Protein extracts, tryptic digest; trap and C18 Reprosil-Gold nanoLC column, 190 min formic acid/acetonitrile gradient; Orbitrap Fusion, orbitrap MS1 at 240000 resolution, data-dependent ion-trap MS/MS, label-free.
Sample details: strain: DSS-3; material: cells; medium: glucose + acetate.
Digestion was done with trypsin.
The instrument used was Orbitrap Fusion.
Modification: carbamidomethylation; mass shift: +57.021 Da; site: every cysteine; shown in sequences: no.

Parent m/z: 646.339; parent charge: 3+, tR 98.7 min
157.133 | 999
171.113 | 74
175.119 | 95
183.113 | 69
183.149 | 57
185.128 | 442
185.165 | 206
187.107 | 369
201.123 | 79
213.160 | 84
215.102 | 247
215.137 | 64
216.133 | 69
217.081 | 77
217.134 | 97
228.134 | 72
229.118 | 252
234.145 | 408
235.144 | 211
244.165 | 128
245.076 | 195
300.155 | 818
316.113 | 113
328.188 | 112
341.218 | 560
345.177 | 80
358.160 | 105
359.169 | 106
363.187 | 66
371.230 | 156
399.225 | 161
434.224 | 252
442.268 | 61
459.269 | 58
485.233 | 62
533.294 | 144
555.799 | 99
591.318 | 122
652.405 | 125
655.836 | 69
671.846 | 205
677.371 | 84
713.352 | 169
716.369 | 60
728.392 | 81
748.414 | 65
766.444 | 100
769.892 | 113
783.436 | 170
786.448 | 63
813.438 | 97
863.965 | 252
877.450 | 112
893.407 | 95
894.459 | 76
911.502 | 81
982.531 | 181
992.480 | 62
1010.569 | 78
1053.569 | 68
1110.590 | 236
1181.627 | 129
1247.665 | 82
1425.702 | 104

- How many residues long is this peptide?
  Residues: 19.

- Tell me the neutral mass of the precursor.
  The neutral mass is 1935.995 Da, from (m/z − 1.00728) × 3.

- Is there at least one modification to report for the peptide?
  Negative.

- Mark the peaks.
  [(157.133, "a2+"), (171.113, "internal VA"), (185.128, "b2+"), (185.165, "internal VI-CO"), (187.107, "internal DV-CO"), (201.123, "internal ID-CO"), (213.160, "internal VI"), (215.102, "internal DV"), (216.133, "y2-H2O+"), (217.081, "internal ES"), (229.118, "internal ID"), (234.145, "y2+"), (245.076, "internal DE"), (300.155, "b3+"), (316.113, "internal DEA"), (328.188, "internal IDV"), (345.177, "y3-H2O+"), (358.160, "internal IDE"), (363.187, "y3+"), (371.230, "a4+"), (399.225, "b4+"), (434.224, "y4+"), (533.294, "y5+"), (555.799, "y11++"), (591.318, "y12++"), (655.836, "y13++"), (713.352, "y14++"), (769.892, "y15++"), (783.436, "y7+"), (894.459, "y8-NH3+"), (911.502, "y8+"), (982.531, "y9+"), (1053.569, "y10+"), (1110.590, "y11+"), (1181.627, "y12+"), (1425.702, "y14+")]

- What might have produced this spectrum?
  AIDVIDEAGAAQHLVAESK
Estimated confidence: 99%

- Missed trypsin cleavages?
  Zero.

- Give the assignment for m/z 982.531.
  m/z: 982.531 | Ion: y9+ | Description: the last 9 residues (AQHLVAESK), charge 1+

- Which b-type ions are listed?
  b2, b3 and b4.